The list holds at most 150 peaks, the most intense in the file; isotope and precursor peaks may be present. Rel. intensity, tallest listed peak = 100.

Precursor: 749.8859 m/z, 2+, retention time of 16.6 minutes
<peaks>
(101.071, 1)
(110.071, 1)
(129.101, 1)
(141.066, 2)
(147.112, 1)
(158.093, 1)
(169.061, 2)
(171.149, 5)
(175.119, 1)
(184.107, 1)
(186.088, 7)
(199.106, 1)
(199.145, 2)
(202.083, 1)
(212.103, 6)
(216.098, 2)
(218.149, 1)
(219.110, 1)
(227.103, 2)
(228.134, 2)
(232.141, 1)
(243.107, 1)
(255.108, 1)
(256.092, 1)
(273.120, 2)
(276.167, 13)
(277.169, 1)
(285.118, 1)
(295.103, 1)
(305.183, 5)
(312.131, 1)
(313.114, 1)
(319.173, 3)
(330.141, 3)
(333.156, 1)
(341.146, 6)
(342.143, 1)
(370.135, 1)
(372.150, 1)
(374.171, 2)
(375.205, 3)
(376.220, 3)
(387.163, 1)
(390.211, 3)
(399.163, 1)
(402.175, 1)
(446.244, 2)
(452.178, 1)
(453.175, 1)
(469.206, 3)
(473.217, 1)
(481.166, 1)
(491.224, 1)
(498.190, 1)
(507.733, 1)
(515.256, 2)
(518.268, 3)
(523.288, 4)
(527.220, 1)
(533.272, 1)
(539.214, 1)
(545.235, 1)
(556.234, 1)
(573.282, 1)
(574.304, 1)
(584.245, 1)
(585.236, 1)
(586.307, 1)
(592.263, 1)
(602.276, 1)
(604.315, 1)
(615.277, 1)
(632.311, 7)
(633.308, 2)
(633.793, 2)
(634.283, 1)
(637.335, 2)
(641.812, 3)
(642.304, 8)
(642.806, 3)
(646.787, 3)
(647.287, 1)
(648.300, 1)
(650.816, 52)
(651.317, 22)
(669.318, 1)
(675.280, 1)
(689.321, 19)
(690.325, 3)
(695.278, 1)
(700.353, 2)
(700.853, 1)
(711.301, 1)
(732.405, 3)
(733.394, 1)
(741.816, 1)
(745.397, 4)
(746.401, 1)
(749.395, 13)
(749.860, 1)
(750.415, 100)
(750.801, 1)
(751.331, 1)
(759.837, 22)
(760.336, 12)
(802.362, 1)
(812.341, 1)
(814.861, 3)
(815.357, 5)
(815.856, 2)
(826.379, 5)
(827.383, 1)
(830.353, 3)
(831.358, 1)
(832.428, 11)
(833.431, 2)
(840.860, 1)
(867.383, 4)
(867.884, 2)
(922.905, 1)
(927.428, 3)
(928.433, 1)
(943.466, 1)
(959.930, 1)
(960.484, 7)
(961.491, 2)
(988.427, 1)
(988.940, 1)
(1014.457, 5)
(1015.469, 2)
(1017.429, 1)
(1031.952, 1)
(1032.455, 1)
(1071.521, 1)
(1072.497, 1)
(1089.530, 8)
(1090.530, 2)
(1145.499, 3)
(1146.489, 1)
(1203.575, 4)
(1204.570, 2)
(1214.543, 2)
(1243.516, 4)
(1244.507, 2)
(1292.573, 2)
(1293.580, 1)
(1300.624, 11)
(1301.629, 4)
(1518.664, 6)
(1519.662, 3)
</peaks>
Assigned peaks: y1+ (175.119), y2+ (232.141), y3+ (319.173), y4+ (390.211), y5+ (518.268), y6+ (632.311), y7+ (745.397), y8+ (832.428), y9+ (960.484), y10+ (1089.530), y11+ (1203.575), y12+ (1300.624), y12++ (650.816), y13++ (700.353), b2+ (199.145), y1-NH3+ (158.093), y9-NH3+ (943.466), y10-H2O+ (1071.521), y10-NH3+ (1072.497), y12-H2O++ (641.812), y12-NH3++ (642.304), a2+ (171.149), int ASG (216.098), int PNE (341.146), int NEQ (372.150), int PNEQ (469.206), int PNEQS (556.234), int PNEQSL (669.318), imm. Q (101.071), y12-NH3++ M+1 (642.806), y12++ M+1 (651.317), y13++ M+1 (700.853), y7+ M+1 (746.401), y8+ M+1 (833.431), y9+ M+1 (961.491), y10+ M+1 (1090.530), y11+ M+1 (1204.570), y12+ M+1 (1301.629)
Proposed peptide: VVPNEQSLNQASGR
Confidence: very high, 99%
PTMs: none
Chemical formula: C61H103N21O23
Precursor mass error: +2.5 ppm
Backbone bonds with an ion: 13 of 13
Protein's organism: Cellulophaga lytica
Observed mass: 1497.757 Da
Likely also present: ANSGGQSQPEFMSTHPSNDTR, charge 3, m/z 750.00; its peaks: b2+ (186.088), b3+ (273.120), y2+ (276.167), b4+ (330.141), b5+ (387.163), y6+ (689.321), y7+ (826.379), y8+ (927.428), y9+ (1014.457), y10+ (1145.499), y11+ (1292.573), y13+ (1518.664)

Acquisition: The study's record names Cellulophaga lytica and Pseudosulfitobacter pseudonitzschiae. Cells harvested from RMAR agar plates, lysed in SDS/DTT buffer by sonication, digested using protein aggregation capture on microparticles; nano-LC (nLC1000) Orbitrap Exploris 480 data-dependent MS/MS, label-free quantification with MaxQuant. Experimental condition: material: cells from agar colonies; medium: RMAR agar (1.2% agar). Enzyme: trypsin. Measured on Orbitrap Exploris 480 (HCD).